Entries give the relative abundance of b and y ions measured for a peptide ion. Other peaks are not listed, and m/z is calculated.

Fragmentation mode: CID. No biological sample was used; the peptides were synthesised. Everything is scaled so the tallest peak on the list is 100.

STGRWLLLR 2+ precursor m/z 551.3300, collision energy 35
175.119 : 53 y1
189.087 : 8 b2
246.108 : 2 b3
288.203 : 21 y2
294.648 : 1 b5(2+)
351.190 : 12 b6(2+)
401.287 : 35 y3
402.210 : 32 b4
407.732 : 5 b7(2+)
428.779 : 6 y6(2+)
457.290 : 22 y7(2+)
464.274 : 7 b8(2+)
514.371 : 49 y4
588.289 : 7 b5
700.450 : 88 y5
701.373 : 52 b6
814.457 : 69 b7
856.552 : 2 y6
913.573 : 1 y7
927.541 : 100 b8
1014.621 : 1 y8

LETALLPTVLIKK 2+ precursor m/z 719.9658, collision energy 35
243.134 : 4 b2
275.208 : 4 y2
344.182 : 4 b3
351.250 : 1 y6(2+)
388.292 : 2 y3
415.219 : 6 b4
456.318 : 1 y8(2+)
501.376 : 5 y4
512.860 : 3 y9(2+)
528.303 : 17 b5
548.379 : 3 y10(2+)
598.902 : 33 y11(2+)
600.444 : 2 y5
641.387 : 15 b6
663.424 : 4 y12(2+)
701.492 : 6 y6
738.440 : 1 b7
798.545 : 100 y7
839.487 : 1 b8
911.629 : 50 y8
938.556 : 2 b9
1024.713 : 21 y9
1051.640 : 3 b10
1095.750 : 7 y10
1164.724 : 3 b11
1196.798 : 11 y11
1292.819 : 1 b12
1325.840 : 1 y12

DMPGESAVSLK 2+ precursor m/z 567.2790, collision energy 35
247.075 : 4 b2
259.171 : 1 y5(2+)
260.197 : 1 y2
344.127 : 1 b3
347.229 : 2 y3
367.208 : 1 y7(2+)
401.149 : 1 b4
444.245 : 100 y9(2+)
446.297 : 1 y4
509.766 : 1 y10(2+)
517.334 : 1 y5
530.192 : 1 b5
604.366 : 2 y6
617.224 : 1 b6
688.261 : 1 b7
733.409 : 1 y7
787.329 : 2 b8
790.430 : 1 y8
874.361 : 1 b9
887.483 : 20 y9
987.445 : 1 b10

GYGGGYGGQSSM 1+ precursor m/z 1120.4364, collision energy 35
324.122 : 1 y3
335.135 : 1 b4
392.156 : 4 b5
452.181 : 5 y4
509.202 : 5 y5
555.220 : 7 b6
566.224 : 29 y6
612.241 : 6 b7
669.263 : 10 b8
729.287 : 22 y7
786.309 : 20 y8
797.321 : 28 b9
843.330 : 26 y9
884.353 : 30 b10
900.352 : 100 y10
971.385 : 30 b11
1063.415 : 5 y11

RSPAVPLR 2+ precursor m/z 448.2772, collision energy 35
175.119 : 62 y1
206.619 : 1 b4(2+)
242.666 : 1 y4(2+)
244.140 : 19 b2
256.153 : 1 b5(2+)
278.184 : 4 y5(2+)
288.203 : 3 y2
304.679 : 7 b6(2+)
326.711 : 22 y6(2+)
341.193 : 4 b3
361.221 : 6 b7(2+)
370.227 : 5 y7(2+)
385.256 : 25 y3
412.230 : 6 b4
484.324 : 17 y4
511.299 : 100 b5
555.361 : 7 y5
608.352 : 2 b6
652.414 : 83 y6
721.436 : 93 b7
739.446 : 72 y7

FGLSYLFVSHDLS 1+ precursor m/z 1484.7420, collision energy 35
471.220 : 2 y4
558.252 : 5 y5
568.277 : 1 b5
657.320 : 4 y6
681.361 : 3 b6
804.389 : 8 y7
828.429 : 3 b7
917.473 : 7 y8
927.497 : 8 b8
1014.529 : 2 b9
1080.536 : 3 y9
1151.588 : 17 b10
1167.568 : 4 y10
1266.615 : 72 b11
1280.652 : 4 y11
1337.674 : 1 y12
1379.699 : 100 b12

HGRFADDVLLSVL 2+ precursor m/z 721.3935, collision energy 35
231.170 : 2 y2
318.202 : 2 y3
351.189 : 1 b3
400.178 : 5 b7(2+)
431.286 : 3 y4
449.712 : 12 b8(2+)
498.257 : 1 b4
506.254 : 55 b9(2+)
544.370 : 2 y5
562.796 : 97 b10(2+)
569.294 : 2 b5
606.312 : 100 b11(2+)
624.353 : 2 y11(2+)
643.439 : 4 y6
652.864 : 2 y12(2+)
655.846 : 29 b12(2+)
684.321 : 9 b6
758.466 : 1 y7
799.348 : 11 b7
898.417 : 13 b8
944.530 : 1 y9
1011.501 : 20 b9
1091.598 : 1 y10
1124.585 : 18 b10
1211.617 : 5 b11
1247.699 : 1 y11
1304.721 : 2 y12
1310.685 : 1 b12

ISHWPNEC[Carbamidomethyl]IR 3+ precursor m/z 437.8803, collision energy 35
144.605 : 1 y2(2+)
175.119 : 11 y1
201.123 : 7 b2
224.620 : 8 y3(2+)
262.634 : 1 b4(2+)
288.203 : 20 y2
289.142 : 5 y4(2+)
311.161 : 4 b5(2+)
338.182 : 8 b3
346.163 : 4 y5(2+)
368.182 : 21 b6(2+)
394.690 : 32 y6(2+)
448.234 : 55 y3
487.729 : 15 y7(2+)
512.719 : 4 b8(2+)
524.262 : 11 b4
556.259 : 11 y8(2+)
569.261 : 1 b9(2+)
577.276 : 34 y4
599.775 : 100 y9(2+)
621.314 : 1 b5
691.319 : 7 y5
735.357 : 5 b6
788.372 : 5 y6
864.400 : 1 b7
974.451 : 3 y7
1024.431 : 1 b8

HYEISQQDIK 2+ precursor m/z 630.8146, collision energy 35
260.197 : 25 y2
301.130 : 52 b2
316.174 : 1 y5(2+)
375.224 : 4 y3
379.677 : 1 b6(2+)
416.232 : 1 y7(2+)
430.172 : 10 b3
443.706 : 1 b7(2+)
480.753 : 1 y8(2+)
501.220 : 3 b8(2+)
503.282 : 4 y4
543.256 : 23 b4
557.762 : 1 b9(2+)
562.285 : 4 y9(2+)
718.373 : 33 y6
758.347 : 7 b6
831.457 : 36 y7
886.405 : 5 b7
960.500 : 100 y8
1001.432 : 79 b8
1114.516 : 20 b9
1123.563 : 46 y9